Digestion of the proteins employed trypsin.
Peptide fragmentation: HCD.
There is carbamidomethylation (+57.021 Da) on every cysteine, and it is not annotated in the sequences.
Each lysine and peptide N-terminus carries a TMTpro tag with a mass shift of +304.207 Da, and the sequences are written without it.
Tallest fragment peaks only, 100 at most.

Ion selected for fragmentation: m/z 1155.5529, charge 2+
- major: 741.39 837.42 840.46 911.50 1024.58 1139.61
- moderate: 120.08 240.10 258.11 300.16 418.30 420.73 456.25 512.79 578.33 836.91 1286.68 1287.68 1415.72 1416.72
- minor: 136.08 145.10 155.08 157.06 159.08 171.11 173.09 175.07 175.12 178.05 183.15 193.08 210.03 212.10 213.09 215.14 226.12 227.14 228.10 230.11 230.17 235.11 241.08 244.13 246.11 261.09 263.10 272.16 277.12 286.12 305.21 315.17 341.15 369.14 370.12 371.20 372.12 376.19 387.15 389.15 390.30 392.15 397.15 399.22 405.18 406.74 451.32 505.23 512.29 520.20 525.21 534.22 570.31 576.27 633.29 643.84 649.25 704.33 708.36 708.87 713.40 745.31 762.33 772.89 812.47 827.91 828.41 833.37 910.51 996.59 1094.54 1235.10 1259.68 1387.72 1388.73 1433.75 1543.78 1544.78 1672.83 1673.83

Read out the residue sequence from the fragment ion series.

The neutral mass calculated from the precursor m/z 1155.5529 and charge 2+ is 2309.091 Da.

With a proton (1.007) as the starting point, the b ladder from the N-terminus reads:
b1 418.30: +417.29 = L/I with the terminal +304.21
b2 578.33: +160.03 = C(+57.02)
b3 741.39: +163.06 = Y
b4 840.46: +99.07 = V
b5 911.50: +71.04 = A
b6 1024.58: +113.08 = L/I
b7 1139.61: +115.03 = D
b8 1286.68: +147.07 = F
b9 1415.72: +129.04 = E
b10 1543.78: +128.06 = Q
b11 1672.83: +129.05 = E
MH+ minus water minus the last b ion: 619.26 = a gap, left open

These steps get as far as LCYVALDFEQE[gap 619.26], leaving the gaps open. Any L could be I.

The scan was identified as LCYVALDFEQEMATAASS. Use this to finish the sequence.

- MATAASS: calculated 619.264, observed 619.26
Calculated mass 2309.088 Da; observed 2309.091 Da.

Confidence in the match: 99%
Peak labels:
193.08: y2
418.30: b1
578.33: b2
741.39: b3
840.46: b4
911.50: b5
1024.58: b6
1139.61: b7
1286.68: b8
1415.72: b9
1543.78: b10
1672.83: b11
175.07: y2-18
246.11: y3-18
390.30: a1
713.40: a3
812.47: a4
996.59: a6
1387.72: a9
145.10: int(AT-28)
155.08: int(AT-18)
159.08: int(AS)
171.11: int(VA)
173.09: int(AT)
212.10: int(AAS-18)
226.12: int(ATA-18)
230.11: int(AAS)
235.11: int(DF-28)
240.10: int(EQ-18)
244.13: int(ATA)
258.11: int(EQ)
261.09: int(EM)
263.10: int(DF)
277.12: int(FE)
300.16: int(ALD)
315.17: int(ATAA)
369.14: int(EQE-18)
376.19: int(LDF)
387.15: int(EQE)
389.15: int(QEM)
392.15: int(DFE)
399.22: int(VALD)
405.18: int(FEQ)
505.23: int(LDFE)
520.20: int(DFEQ)
534.22: int(FEQE)
120.08: imm F
136.08: imm Y
305.21: tag ion
1287.68: b8 13C
1388.73: a9 13C
1416.72: b9 13C
1544.78: b10 13C